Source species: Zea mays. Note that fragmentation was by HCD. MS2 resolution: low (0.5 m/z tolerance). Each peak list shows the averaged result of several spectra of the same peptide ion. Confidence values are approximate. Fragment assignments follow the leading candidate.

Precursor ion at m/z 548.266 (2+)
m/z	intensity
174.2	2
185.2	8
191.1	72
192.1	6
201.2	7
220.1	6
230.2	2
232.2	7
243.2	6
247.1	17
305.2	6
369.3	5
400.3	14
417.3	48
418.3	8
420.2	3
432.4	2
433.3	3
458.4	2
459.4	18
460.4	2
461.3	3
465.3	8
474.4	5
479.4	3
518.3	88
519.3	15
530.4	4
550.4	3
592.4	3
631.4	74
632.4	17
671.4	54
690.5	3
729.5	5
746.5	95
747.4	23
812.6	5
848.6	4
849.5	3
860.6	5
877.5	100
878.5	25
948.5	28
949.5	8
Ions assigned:
232.2 → y2
417.3 → y4
518.3 → y5
631.4 → y6
746.5 → y7
877.5 → y8
948.5 → y9
465.3 → b4
400.3 → y4-NH3
729.5 → y7-NH3
201.2 → b2-H2O
191.1 → a2
550.4 → a5
418.3 → y4 iso1
519.3 → y5 iso1
632.4 → y6 iso1
747.4 → y7 iso1
878.5 → y8 iso1
949.5 → y9 iso1
Likeliest peptide: FAMDLTGQGR
ID confidence: near certain, 99%
Not ruled out: none
Theoretical neutral mass: 1094.5179 Da; Explained intensity: 78%; Bonds covered: 7 of 9